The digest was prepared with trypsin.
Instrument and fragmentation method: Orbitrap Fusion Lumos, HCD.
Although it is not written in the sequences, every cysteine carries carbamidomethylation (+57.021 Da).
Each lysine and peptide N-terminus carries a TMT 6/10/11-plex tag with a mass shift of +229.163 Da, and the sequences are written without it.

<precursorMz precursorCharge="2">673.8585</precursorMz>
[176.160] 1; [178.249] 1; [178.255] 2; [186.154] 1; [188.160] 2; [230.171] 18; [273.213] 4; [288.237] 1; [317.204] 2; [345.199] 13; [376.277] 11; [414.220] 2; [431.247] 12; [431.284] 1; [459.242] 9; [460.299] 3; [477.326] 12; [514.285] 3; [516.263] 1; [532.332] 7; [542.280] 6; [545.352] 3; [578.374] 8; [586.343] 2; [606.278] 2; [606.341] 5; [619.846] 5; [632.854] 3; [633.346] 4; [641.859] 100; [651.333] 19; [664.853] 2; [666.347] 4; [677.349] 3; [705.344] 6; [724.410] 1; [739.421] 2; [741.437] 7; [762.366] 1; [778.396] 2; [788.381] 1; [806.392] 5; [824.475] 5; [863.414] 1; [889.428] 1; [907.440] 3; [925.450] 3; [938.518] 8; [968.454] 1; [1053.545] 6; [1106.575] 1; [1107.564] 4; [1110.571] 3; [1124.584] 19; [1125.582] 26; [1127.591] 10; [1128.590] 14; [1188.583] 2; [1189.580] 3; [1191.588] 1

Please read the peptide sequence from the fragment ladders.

The uncharged mass of the precursor at m/z 673.8585 (2+) is 1345.702 Da.

y series, C-terminal end first, starting from the mass of water plus a proton (19.018):
y1 376.277: +357.259 = K(+229.16)
y2 477.326: +101.049 = T
y3 578.374: +101.048 = T
y4 741.437: +163.063 = Y
Going from the last y ion to the whole peptide (MH+): 605.27 = a stretch that the mass alone does not identify

b fragments, read from the N-terminus, starting with one proton (1.007):
b1 345.199: +344.192 = D with the terminal +229.16
b2 459.242: +114.043 = N
b3 606.278: +147.036 = M(+15.99)

Calculated mass 1345.695 Da; matched peptide DNM[Oxidation]YTTK.

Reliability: almost certain
Annotated peaks: {"prec-CH4SO 2+": 641.859, "tag ion": 230.171, "b1": 345.199, "y2": 477.326, "a2": 431.247, "y1": 376.277, "b2": 459.242, "y6-CH4SO": 938.518, "y3": 578.374, "y4": 741.437, "b3-CH4SO": 542.280, "b4-CH4SO": 705.344, "y5-CH4SO": 824.475, "b5-CH4SO": 806.392, "y2-NH3": 460.299, "b6-CH4SO": 907.440, "a1": 317.204, "prec-H2O 2+": 664.853, "b3": 606.278, "y4-NH3": 724.410}